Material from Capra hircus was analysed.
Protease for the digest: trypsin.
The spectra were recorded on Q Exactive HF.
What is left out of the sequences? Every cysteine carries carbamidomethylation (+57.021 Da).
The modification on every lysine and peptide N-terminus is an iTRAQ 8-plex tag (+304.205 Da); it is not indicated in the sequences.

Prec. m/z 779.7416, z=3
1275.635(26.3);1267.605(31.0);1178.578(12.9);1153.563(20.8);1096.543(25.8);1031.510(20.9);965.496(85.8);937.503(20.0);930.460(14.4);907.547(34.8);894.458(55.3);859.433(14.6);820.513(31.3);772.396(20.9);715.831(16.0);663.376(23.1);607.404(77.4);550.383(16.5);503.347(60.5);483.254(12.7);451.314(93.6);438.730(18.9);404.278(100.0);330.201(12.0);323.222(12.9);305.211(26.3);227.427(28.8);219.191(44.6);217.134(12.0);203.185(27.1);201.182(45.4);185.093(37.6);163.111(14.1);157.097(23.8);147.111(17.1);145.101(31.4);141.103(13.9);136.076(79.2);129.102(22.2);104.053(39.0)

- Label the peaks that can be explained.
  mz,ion
451.314,y1
550.383,y2
607.404,y3
820.513,y6
907.547,y7
404.278,b1
503.347,b2
663.376,b3
894.458,b6
965.496,b7
1096.543,b8
1153.563,b9
1267.605,b10
937.503,a7
129.102,internal GV-28
157.097,internal GV
104.053,immonium M
136.076,immonium Y
305.211,cleaved tag

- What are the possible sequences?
  VVCSSGAMGNYSGGVGVK
Confidence in the match: high